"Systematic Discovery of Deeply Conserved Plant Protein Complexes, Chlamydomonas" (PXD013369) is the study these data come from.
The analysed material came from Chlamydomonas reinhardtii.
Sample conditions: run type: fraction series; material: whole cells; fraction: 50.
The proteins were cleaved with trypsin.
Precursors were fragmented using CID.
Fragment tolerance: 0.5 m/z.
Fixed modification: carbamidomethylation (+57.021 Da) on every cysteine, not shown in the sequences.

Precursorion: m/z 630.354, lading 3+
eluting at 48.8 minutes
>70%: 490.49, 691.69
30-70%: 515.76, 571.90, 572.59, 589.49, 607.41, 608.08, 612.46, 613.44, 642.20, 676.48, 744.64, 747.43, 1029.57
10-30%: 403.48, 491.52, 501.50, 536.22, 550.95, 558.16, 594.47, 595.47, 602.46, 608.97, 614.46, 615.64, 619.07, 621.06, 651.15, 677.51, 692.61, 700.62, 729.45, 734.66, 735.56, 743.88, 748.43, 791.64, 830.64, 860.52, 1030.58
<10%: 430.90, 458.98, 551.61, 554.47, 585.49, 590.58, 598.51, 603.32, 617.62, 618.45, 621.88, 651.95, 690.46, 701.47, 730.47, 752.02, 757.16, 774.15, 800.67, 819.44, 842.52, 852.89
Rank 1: ALALHPSEPLIASVSLDR 0.99
PTMs: none; Monoisotopic mass: 1888.0418 Da; Explained intensity: 59%; Bonds covered: 11 of 17; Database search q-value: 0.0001; Protein match: Uncharacterized protein (CHLRE_17g718650v5, A0A2K3CQ53)
Peak identities: 691.69 = b14-H2O++, 490.49 = y4, 515.76 = b10++, 747.43 = y7, 676.48 = y6, 607.41 = b12++, 571.90 = b11++, 642.20 = b13-H2O++, 589.49 = y5, 1029.57 = b10, 403.48 = y3, 651.15 = b13++, 748.43 = y7 iso1, 700.62 = b14++, 677.51 = y6 iso1, 491.52 = y4 iso1, 1030.58 = b10 iso1, 791.64 = b16-H2O++ or a8, 860.52 = y8, 536.22 = y10++, 458.98 = b9++, 585.49 = b6-H2O, 819.44 = b8, 590.58 = y5 iso1, 800.67 = b16++, 690.46 = b7, 842.52 = y8-H2O, 598.51 = b12-H2O++, 852.89 = y16++